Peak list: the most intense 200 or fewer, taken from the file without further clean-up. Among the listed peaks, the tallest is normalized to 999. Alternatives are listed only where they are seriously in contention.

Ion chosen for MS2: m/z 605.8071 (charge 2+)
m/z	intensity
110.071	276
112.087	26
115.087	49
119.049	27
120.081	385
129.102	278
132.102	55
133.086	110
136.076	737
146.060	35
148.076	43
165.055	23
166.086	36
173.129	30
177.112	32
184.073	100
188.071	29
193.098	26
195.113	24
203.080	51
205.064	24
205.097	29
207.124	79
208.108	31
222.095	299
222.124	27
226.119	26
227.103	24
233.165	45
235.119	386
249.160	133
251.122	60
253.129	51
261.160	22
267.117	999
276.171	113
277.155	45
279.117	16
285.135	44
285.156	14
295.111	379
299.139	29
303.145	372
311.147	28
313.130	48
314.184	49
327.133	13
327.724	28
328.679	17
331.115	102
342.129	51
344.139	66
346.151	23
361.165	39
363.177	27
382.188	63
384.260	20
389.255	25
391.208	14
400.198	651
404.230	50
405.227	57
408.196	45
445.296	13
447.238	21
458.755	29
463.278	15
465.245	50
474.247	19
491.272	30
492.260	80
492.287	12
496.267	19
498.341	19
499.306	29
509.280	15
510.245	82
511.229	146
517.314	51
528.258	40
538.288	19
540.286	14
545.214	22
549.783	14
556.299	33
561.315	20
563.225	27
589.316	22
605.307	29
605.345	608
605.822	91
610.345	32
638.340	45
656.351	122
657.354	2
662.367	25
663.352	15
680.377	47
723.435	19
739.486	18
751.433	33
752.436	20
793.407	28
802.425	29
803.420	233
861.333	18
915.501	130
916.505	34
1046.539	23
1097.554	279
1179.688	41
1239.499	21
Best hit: MYIFKQPHF (0.99)
Modifications: none; Theoretical neutral mass: 1209.6005 Da; Mass error: -0.7 ppm; Bonds covered: 8 of 8; Observed mass: 1209.600 Da; Order taken from the database: none
Annotation: imm H = 110.071, imm F = 120.081, imm Y = 136.076, y1-H2O = 148.076, y1 = 166.086, int. PH-CO = 207.124, int. QP = 226.119, int. IF-CO = 233.165, int. PH = 235.119, int. YI-CO = 249.160, int. IF = 261.160, a2 = 267.117, int. FK = 276.171, int. YI = 277.155, y2-H2O = 285.135, b2 = 295.111, y2 = 303.145, y5²⁺ = 328.679, int. QPH = 363.177, y3-H2O = 382.188, int. IFK = 389.255, y3 = 400.198, int. FKQ = 404.230, b3 = 408.196, y7²⁺ = 458.755, int. KQPH = 491.272, y4-H2O = 510.245, y4-NH3 = 511.229, int. IFKQ = 517.314, y4 = 528.258, y8²⁺ = 540.286, y5 = 656.351, y5 iso1 = 657.354, b6-H2O = 793.407, y6 = 803.420

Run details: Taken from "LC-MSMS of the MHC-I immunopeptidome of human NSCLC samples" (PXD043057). The sample under study is from Homo sapiens. No digest: the peptides were measured without adding a protease. The mass spectrometer was orbitrap.